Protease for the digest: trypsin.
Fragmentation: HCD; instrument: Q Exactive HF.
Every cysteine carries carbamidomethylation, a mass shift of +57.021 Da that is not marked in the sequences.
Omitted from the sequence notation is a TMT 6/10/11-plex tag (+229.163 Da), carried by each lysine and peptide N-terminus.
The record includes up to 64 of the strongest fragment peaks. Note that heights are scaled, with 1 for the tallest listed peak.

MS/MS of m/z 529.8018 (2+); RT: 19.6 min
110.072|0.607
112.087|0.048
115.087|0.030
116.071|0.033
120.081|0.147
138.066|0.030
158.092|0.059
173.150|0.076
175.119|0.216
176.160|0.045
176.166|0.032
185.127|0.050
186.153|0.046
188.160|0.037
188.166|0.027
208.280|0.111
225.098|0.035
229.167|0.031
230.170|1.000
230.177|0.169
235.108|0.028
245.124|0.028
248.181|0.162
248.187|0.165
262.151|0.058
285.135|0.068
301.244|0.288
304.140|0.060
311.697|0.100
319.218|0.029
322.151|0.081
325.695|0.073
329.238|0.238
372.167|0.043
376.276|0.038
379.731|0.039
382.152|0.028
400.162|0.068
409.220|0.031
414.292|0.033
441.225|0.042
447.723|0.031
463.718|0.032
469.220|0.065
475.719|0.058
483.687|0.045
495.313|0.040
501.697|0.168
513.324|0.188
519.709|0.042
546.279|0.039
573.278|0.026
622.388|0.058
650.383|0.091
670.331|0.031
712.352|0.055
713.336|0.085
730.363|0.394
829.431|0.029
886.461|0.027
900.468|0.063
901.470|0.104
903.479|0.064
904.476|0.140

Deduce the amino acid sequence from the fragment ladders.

Neutral precursor mass: 1057.589 Da, from m/z 529.8018 at charge 2+.

In the y series, reading runs from the C-terminus and begins at water plus a proton (19.018):
y1 175.119: +156.101 = R
y2 262.151: +87.032 = S
y3 409.220: +147.069 = F
y4 546.279: +137.059 = H
y6 730.363: +184.084 = tentatively P + S, order unknown
How far from the last y ion to MH+? 328.23 = V with the terminal +229.16

Reading the b ions from the N-terminus, with a proton (1.007) as the start:
b1 329.238: +328.231 = V with the terminal +229.16
b3 513.324: +184.086 = tentatively P + S, order unknown
b4 650.383: +137.059 = H
What is left from the last b ion to MH+ less water: 390.20 = a stretch that the mass alone does not identify

Sequence with mass gaps: V[184.086 Da]HFSR.

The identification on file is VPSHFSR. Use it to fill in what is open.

- PS: calculated 184.085, observed 184.086
Calculated mass 1057.587 Da; observed 1057.589 Da.

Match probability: 99%
Peak annotations:
mz,ion
175.12,y1
262.15,y2
409.22,y3
546.28,y4
730.36,y6
329.24,b1
513.32,b3
650.38,b4
325.70,b4^2
158.09,y1-NH3
245.12,y2-NH3
712.35,y6-H2O
713.34,y6-NH3
495.31,b3-H2O
301.24,a1
622.39,a4
225.10,SH internal
235.11,FS internal
285.14,HF internal
304.14,PSH-H2O internal
322.15,PSH internal
372.17,SHF internal
469.22,PSHF internal
110.07,immonium H
112.09,immonium R-NH3
120.08,immonium F
230.17,cleaved tag